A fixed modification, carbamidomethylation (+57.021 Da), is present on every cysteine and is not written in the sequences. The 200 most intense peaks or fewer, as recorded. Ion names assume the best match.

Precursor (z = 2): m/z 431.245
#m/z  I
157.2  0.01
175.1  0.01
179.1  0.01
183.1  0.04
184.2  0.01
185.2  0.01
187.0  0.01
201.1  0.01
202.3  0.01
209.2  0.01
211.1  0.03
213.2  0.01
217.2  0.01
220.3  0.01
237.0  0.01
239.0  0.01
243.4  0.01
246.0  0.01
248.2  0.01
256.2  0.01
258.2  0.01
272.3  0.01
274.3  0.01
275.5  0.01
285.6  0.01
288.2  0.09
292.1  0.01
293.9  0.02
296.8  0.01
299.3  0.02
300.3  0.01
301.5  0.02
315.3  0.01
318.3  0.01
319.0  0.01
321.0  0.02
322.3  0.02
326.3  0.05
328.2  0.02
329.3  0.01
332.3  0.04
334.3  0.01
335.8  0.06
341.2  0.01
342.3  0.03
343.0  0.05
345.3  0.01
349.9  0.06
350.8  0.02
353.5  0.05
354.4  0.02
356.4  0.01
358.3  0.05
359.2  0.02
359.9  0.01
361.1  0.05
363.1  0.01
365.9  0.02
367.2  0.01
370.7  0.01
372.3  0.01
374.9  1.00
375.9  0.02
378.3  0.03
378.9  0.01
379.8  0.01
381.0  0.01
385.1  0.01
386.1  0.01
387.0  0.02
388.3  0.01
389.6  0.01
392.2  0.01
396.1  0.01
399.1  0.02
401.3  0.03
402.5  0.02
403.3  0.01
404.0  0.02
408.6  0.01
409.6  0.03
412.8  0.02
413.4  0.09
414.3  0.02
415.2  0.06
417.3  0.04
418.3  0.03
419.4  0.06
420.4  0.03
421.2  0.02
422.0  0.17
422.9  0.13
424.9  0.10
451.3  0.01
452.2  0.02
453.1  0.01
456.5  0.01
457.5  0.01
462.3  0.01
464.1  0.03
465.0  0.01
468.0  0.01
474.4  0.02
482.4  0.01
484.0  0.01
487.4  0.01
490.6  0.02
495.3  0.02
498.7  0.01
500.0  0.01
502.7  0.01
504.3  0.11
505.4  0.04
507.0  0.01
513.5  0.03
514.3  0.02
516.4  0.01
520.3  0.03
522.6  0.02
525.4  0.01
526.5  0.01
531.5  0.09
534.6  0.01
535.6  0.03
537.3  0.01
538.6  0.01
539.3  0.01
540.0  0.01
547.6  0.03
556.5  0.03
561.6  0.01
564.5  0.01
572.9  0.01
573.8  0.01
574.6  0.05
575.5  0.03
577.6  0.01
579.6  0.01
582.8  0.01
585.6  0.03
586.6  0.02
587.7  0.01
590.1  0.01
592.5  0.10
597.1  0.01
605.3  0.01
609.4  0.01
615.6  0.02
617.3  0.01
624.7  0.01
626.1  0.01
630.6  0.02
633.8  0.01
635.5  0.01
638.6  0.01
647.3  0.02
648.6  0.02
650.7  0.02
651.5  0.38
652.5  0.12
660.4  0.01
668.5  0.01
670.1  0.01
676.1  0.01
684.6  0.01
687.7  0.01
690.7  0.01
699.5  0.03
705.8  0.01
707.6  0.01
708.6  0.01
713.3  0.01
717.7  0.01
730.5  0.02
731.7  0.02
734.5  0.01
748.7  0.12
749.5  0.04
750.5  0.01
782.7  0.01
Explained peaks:
- 288.2: y2
- 358.3: b3
- 374.9: y6(2+)
- 504.3: y4
- 505.4: y4 iso1
- 556.5: b5-H2O
- 651.5: y5
- 652.5: y5 iso1
- 748.7: y6
- 749.5: y6 iso1
Shortlist:
  LPFSELR, probability 95%
Modified residues: none
Theoretical neutral mass: 860.4756 Da
Intensity explained: 38%
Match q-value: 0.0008
Source protein: Peroxidase (SELMODRAFT_269699, D8T504)
Protein positions: 168-174
Species: Selaginella moellendorffii
Precursor neutral mass: 860.475 Da

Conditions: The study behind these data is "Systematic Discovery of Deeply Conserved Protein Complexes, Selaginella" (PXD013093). Biological source: Selaginella moellendorffii. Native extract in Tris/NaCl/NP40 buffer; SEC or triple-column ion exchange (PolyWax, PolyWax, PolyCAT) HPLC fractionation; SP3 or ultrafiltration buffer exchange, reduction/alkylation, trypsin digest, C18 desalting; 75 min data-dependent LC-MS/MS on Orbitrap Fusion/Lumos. Conditions of this sample: run type: fraction series; material: green tissue; extract: native protein extract, size exclusion chromatography; fraction: SEC fraction 30. Enzyme: trypsin. These spectra were measured on Orbitrap Fusion Lumos. Low-resolution MS/MS; allow 0.5 m/z on fragment masses.